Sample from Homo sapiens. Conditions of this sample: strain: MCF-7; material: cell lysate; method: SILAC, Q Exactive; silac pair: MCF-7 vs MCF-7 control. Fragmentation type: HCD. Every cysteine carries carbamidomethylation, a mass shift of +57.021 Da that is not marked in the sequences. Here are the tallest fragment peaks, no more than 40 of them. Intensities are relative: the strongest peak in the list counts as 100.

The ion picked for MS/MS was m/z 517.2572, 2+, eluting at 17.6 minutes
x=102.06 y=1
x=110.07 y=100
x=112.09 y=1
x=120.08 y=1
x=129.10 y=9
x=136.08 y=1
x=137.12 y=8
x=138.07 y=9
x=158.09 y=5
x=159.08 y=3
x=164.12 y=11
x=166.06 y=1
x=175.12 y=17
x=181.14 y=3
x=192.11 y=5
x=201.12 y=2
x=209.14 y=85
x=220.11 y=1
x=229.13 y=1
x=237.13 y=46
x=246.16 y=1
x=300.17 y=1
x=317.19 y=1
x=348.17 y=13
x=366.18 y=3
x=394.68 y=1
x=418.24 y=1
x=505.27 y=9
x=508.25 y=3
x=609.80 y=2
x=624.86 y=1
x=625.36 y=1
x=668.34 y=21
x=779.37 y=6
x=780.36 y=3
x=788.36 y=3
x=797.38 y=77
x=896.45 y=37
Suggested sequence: HVEYSTAAR
Reliability: 0.99
PTMs: none; Formula: C44H68N14O15; Monoisotopic mass: 1032.4989 Da; Mass error: +1.0 ppm; Bonds covered: 8 of 8; Organism: Homo sapiens; Order not shown by the fragments: none
Fragment matches:
175.12	y(1)
246.16	y(2)
317.19	y(3)
418.24	y(4)
505.27	y(5)
668.34	y(6)
797.38	y(7)
896.45	y(8)
237.13	b(2)
366.18	b(3)
788.36	b(7)
394.68	b(7)++
158.09	y(1)-NH3
229.13	y(2)-NH3
300.17	y(3)-NH3
779.37	y(7)-H2O
348.17	b(3)-H2O
209.14	a(2)
508.25	p-H2O++
102.06	imm E
110.07	imm H
112.09	imm R-NH3
136.08	imm Y